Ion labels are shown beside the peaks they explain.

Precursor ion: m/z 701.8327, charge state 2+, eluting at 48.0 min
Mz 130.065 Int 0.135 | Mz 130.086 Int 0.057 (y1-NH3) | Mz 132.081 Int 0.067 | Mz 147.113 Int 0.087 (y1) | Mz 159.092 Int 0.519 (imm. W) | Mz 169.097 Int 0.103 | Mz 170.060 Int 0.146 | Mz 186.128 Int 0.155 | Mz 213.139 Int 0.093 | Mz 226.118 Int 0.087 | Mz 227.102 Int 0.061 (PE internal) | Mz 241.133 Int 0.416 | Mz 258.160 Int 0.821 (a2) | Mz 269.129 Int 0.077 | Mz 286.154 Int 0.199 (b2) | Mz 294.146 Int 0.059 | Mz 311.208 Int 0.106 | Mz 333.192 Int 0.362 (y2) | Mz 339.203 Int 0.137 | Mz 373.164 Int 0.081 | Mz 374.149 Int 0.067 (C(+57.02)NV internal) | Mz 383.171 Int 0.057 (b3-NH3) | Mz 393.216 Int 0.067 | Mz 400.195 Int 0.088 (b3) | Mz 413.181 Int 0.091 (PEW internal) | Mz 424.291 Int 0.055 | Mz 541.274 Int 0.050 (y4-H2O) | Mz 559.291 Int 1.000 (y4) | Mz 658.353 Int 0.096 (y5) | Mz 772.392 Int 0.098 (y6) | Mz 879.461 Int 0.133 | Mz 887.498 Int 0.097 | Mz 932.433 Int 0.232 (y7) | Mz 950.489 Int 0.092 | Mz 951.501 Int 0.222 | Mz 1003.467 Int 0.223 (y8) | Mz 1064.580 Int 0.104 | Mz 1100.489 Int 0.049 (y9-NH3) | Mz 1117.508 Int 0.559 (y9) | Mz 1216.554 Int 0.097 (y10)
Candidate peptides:
* WVNAC(+57.02)NVPEWK (99%)
PTMs: carbamidomethylation on C5 | Formula: C64H91N17O17S | Precursor mass error: +0.6 ppm | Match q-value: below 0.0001 | Protein: Aldose 1-epimerase (SMACR_06055, A0A8S8ZMC0) | Position in protein: 319-329 | Species: Sordaria macrospora | Measured neutral mass: 1401.651 Da

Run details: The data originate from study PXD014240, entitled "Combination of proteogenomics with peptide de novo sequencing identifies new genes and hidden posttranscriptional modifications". The sample was prepared from Sordaria macrospora. The sample was digested using trypsin.